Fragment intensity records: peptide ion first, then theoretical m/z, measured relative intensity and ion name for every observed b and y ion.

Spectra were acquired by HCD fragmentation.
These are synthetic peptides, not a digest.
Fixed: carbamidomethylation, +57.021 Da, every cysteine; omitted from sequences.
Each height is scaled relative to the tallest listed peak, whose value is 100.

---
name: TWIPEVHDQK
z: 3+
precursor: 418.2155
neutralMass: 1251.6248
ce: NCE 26
ions:
- [147.113, 4, "y_1"]
- [264.132, 2, "y_4++"]
- [275.171, 14, "y_2"]
- [288.134, 41, "b_2"]
- [313.666, 3, "y_5++"]
- [390.198, 4, "y_3"]
- [401.218, 2, "b_3"]
- [426.714, 100, "y_7++"]
- [483.256, 30, "y_8++"]
- [527.257, 7, "y_4"]
- [626.326, 10, "y_5"]
- [755.368, 10, "y_6"]
- [852.421, 25, "y_7"]

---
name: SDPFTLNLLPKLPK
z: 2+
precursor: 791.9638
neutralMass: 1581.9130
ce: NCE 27
ions:
- [147.113, 1, "y_1"]
- [203.066, 2, "b_2"]
- [244.166, 27, "y_2"]
- [300.119, 5, "b_3"]
- [357.250, 5, "y_3"]
- [447.187, 3, "b_4"]
- [485.345, 1, "y_4"]
- [548.235, 8, "b_5"]
- [568.874, 4, "y_10++"]
- [582.397, 33, "y_5"]
- [642.408, 1, "y_11++"]
- [661.319, 5, "b_6"]
- [690.934, 100, "y_12++"]
- [695.481, 13, "y_6"]
- [748.448, 3, "y_13++"]
- [775.362, 3, "b_7"]
- [808.565, 7, "y_7"]
- [888.446, 6, "b_8"]
- [922.608, 18, "y_8"]
- [1001.530, 7, "b_9"]
- [1035.693, 12, "y_9"]
- [1136.740, 12, "y_10"]
- [1283.809, 3, "y_11"]
- [1339.762, 7, "b_12"]
- [1380.861, 2, "y_12"]

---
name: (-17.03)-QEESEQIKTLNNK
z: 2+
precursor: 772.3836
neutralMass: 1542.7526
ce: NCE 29
ions:
- [147.113, 26, "y_1"]
- [241.082, 32, "b_2"]
- [261.156, 43, "y_2"]
- [370.124, 35, "b_3"]
- [375.199, 46, "y_3"]
- [457.157, 39, "b_4"]
- [479.788, 11, "y_8++"]
- [488.283, 28, "y_4"]
- [544.309, 14, "y_9++"]
- [586.199, 37, "b_5"]
- [587.825, 47, "y_10++"]
- [589.330, 74, "y_5"]
- [652.346, 20, "y_11++"]
- [714.258, 38, "b_6"]
- [717.425, 100, "y_6"]
- [827.342, 31, "b_7"]
- [830.509, 49, "y_7"]
- [958.568, 31, "y_8"]
- [1056.484, 20, "b_9"]
- [1087.611, 11, "y_9"]
- [1169.568, 14, "b_10"]
- [1174.643, 10, "y_10"]
- [1283.611, 20, "b_11"]
- [1397.654, 8, "b_12"]

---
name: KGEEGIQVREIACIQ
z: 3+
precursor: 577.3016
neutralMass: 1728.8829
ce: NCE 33
ions:
- [147.076, 100, "y_1"]
- [186.124, 1, "b_2"]
- [260.160, 15, "y_2"]
- [315.166, 2, "b_3"]
- [444.209, 2, "b_4"]
- [501.230, 2, "b_5"]
- [563.796, 8, "b_10++"]
- [614.314, 3, "b_6"]
- [615.337, 1, "y_10++"]
- [620.338, 12, "b_11++"]
- [655.857, 30, "b_12++"]
- [735.872, 52, "b_13++"]
- [792.414, 9, "b_14++"]

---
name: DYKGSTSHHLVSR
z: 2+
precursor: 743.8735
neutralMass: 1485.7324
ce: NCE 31
ions:
- [175.119, 12, "y_1"]
- [262.151, 20, "y_2"]
- [361.219, 20, "y_3"]
- [464.214, 12, "b_4"]
- [474.303, 19, "y_4"]
- [540.781, 33, "y_10++"]
- [551.246, 6, "b_5"]
- [604.828, 90, "y_11++"]
- [611.362, 34, "y_5"]
- [686.360, 74, "y_12++"]
- [748.421, 15, "y_6"]
- [835.453, 25, "y_7"]
- [876.385, 10, "b_8"]
- [936.501, 22, "y_8"]
- [1013.444, 10, "b_9"]
- [1023.533, 22, "y_9"]
- [1080.554, 100, "y_10"]
- [1126.528, 9, "b_10"]
- [1208.649, 9, "y_11"]
- [1225.596, 5, "b_11"]

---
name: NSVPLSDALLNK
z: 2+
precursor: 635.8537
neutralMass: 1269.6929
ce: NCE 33
ions:
- [147.113, 2, "y_1"]
- [202.082, 32, "b_2"]
- [261.156, 6, "y_2"]
- [301.151, 47, "b_3"]
- [374.240, 6, "y_3"]
- [485.782, 30, "y_9++"]
- [487.324, 5, "y_4"]
- [535.316, 3, "y_10++"]
- [558.361, 7, "y_5"]
- [598.320, 3, "b_6"]
- [673.388, 4, "y_6"]
- [760.420, 15, "y_7"]
- [873.504, 7, "y_8"]
- [970.557, 100, "y_9"]
- [1069.625, 3, "y_10"]

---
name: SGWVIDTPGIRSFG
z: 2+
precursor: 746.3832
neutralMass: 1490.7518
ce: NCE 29
ions:
- [331.140, 100, "b_3"]
- [430.208, 51, "b_4"]
- [466.241, 8, "y_4"]
- [543.293, 10, "b_5"]
- [579.325, 1, "y_5"]
- [636.346, 3, "y_6"]
- [658.320, 2, "b_6"]
- [733.399, 69, "y_7"]
- [759.367, 5, "b_7"]
- [834.447, 53, "y_8"]
- [949.474, 75, "y_9"]
- [1062.558, 77, "y_10"]
- [1161.626, 28, "y_11"]
- [1182.627, 2, "b_11"]

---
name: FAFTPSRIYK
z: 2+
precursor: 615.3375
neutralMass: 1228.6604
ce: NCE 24
ions:
- [147.113, 11, "y_1"]
- [219.113, 43, "b_2"]
- [310.176, 9, "y_2"]
- [366.181, 21, "b_3"]
- [382.227, 13, "y_6++"]
- [423.260, 2, "y_3"]
- [432.751, 10, "y_7++"]
- [460.753, 2, "b_8++"]
- [467.229, 19, "b_4"]
- [506.285, 62, "y_8++"]
- [541.803, 22, "y_9++"]
- [579.361, 1, "y_4"]
- [666.393, 3, "y_5"]
- [763.446, 100, "y_6"]
- [807.415, 2, "b_7"]
- [864.494, 39, "y_7"]
- [920.499, 7, "b_8"]
- [1011.562, 36, "y_8"]
- [1082.599, 5, "y_9"]
- [1083.562, 13, "b_9"]

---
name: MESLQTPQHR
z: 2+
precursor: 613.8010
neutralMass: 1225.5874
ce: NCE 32
ions:
- [175.119, 25, "y_1"]
- [261.090, 58, "b_2"]
- [312.178, 10, "y_2"]
- [348.122, 46, "b_3"]
- [383.701, 5, "y_6++"]
- [440.236, 12, "y_3"]
- [461.206, 5, "b_4"]
- [483.759, 21, "y_8++"]
- [537.289, 100, "y_4"]
- [548.281, 9, "y_9++"]
- [638.337, 85, "y_5"]
- [690.313, 4, "b_6"]
- [766.395, 90, "y_6"]
- [879.480, 25, "y_7"]
- [966.512, 72, "y_8"]
- [1095.554, 10, "y_9"]

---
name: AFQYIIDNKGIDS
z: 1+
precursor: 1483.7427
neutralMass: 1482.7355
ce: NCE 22
ions:
- [347.171, 5, "b_3"]
- [510.235, 10, "b_4"]
- [519.277, 12, "y_5"]
- [623.319, 26, "b_5"]
- [633.320, 65, "y_6"]
- [736.403, 26, "b_6"]
- [748.347, 37, "y_7"]
- [851.430, 11, "b_7"]
- [861.431, 23, "y_8"]
- [965.473, 15, "b_8"]
- [974.515, 12, "y_9"]
- [1093.568, 31, "b_9"]
- [1137.579, 6, "y_10"]
- [1150.589, 21, "b_10"]
- [1263.673, 81, "b_11"]
- [1265.637, 6, "y_11"]
- [1378.700, 100, "b_12"]

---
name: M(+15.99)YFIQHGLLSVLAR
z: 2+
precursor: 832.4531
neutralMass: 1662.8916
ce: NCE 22
ions:
- [175.119, 10, "y_1"]
- [246.156, 6, "y_2"]
- [311.106, 26, "b_2"]
- [359.240, 13, "y_3"]
- [458.174, 57, "b_3"]
- [545.341, 31, "y_5"]
- [571.258, 35, "b_4"]
- [603.870, 11, "y_11++"]
- [658.425, 11, "y_6"]
- [677.404, 73, "y_12++"]
- [699.317, 24, "b_5"]
- [771.509, 7, "y_7"]
- [828.530, 93, "y_8"]
- [836.376, 59, "b_6"]
- [893.397, 7, "b_7"]
- [965.589, 100, "y_9"]
- [1006.482, 7, "b_8"]
- [1093.648, 94, "y_10"]
- [1119.566, 12, "b_9"]
- [1206.732, 31, "y_11"]
- [1305.666, 10, "b_11"]
- [1353.800, 11, "y_12"]
- [1489.787, 19, "b_13"]

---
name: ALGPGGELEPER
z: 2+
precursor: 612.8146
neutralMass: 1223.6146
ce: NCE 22
ions:
- [185.128, 5, "b_2"]
- [242.150, 3, "b_3"]
- [396.224, 2, "b_5"]
- [401.214, 10, "y_3"]
- [453.246, 1, "b_6"]
- [492.243, 42, "y_9++"]
- [520.754, 100, "y_10++"]
- [530.257, 5, "y_4"]
- [577.296, 5, "y_11++"]
- [582.288, 6, "b_7"]
- [643.341, 6, "y_5"]
- [695.372, 2, "b_8"]
- [772.384, 2, "y_6"]
- [824.415, 4, "b_9"]
- [829.405, 3, "y_7"]
- [886.427, 2, "y_8"]
- [983.479, 4, "y_9"]
- [1040.501, 7, "y_10"]